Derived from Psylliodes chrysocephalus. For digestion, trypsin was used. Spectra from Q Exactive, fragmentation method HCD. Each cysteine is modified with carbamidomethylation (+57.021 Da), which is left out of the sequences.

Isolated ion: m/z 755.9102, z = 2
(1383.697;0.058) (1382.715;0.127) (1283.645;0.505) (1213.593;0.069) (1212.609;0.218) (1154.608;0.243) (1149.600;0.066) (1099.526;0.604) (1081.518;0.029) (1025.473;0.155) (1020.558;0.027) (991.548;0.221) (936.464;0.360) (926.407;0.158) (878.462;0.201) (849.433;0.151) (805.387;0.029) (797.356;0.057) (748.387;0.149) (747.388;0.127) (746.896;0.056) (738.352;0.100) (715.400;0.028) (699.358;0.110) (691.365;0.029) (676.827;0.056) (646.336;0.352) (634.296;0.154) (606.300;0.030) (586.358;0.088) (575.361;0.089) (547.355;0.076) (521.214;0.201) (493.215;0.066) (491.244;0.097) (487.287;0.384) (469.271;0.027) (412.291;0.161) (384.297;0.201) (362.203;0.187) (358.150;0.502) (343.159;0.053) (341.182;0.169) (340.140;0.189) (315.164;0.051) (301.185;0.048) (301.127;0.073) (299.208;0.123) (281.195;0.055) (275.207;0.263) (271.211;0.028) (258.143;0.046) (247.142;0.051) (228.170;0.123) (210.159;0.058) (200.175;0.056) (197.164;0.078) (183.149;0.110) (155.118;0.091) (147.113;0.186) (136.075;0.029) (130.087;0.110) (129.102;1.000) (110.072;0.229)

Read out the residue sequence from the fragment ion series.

Since the precursor at m/z 755.9102 has charge 2+, its neutral mass is 1509.806 Da.

y series, C-terminal end first, starting from the mass of water plus a proton (19.018):
y1 147.113: +128.095 = K
y3 362.203: +215.090 = perhaps N + T, or Q + S (order unknown)
y4 491.244: +129.041 = E
y6 691.365: +200.121 = perhaps L/I + S, or T + V (order unknown)
y7 748.387: +57.022 = G
y8 849.433: +101.046 = T
y9 936.464: +87.031 = S
y10 1099.526: +163.062 = Y
y11 1212.609: +113.083 = L/I
y12 1283.645: +71.036 = A
y13 1382.715: +99.070 = V
MH+ minus the last y ion: 128.10 = K

b series, reading in from the N-terminus, initial value a proton (1.007):
b2 228.170: +227.163 = perhaps K + V (order unknown)
b3 299.208: +71.038 = A
b4 412.291: +113.083 = L/I

Reading, N- to C-terminus: KVALYSTG<200.121>E<215.090>K (unresolved stretches are given as masses). Leu and Ile weigh the same, so both are written L.

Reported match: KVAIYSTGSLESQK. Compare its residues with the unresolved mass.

200.121 = SL (calculated 200.116)
215.090 = SQ (calculated 215.091)
Calculated mass 1509.804 Da; observed 1509.806 Da.

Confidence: 0.99
Labelled peaks:
y1: 147.113
y3: 362.203
y4: 491.244
y6: 691.365
y7: 748.387
y8: 849.433
y9: 936.464
y10: 1099.526
y11: 1212.609
y12: 1283.645
y13: 1382.715
b2: 228.170
b3: 299.208
b4: 412.291
y1-H2O: 129.102
y1-NH3: 130.087
y2-NH3: 258.143
y10-H2O: 1081.518
b2-H2O: 210.159
b3-H2O: 281.195
a2: 200.175
a3: 271.211
a4: 384.297
precursor-H2O^2: 746.896
precursor-NH3^2: 747.388
Y immonium: 136.075
Looks chimeric with: GYHYIYEVPDKK, 2+, precursor 756.38. Ions: y2 275.207, b3 358.150, y4 487.287, b4 521.214, y5 586.358, b5 634.296, y6 715.400, b6 797.356, y7 878.462, b7 926.407, y8 991.548, b8 1025.473, y9 1154.608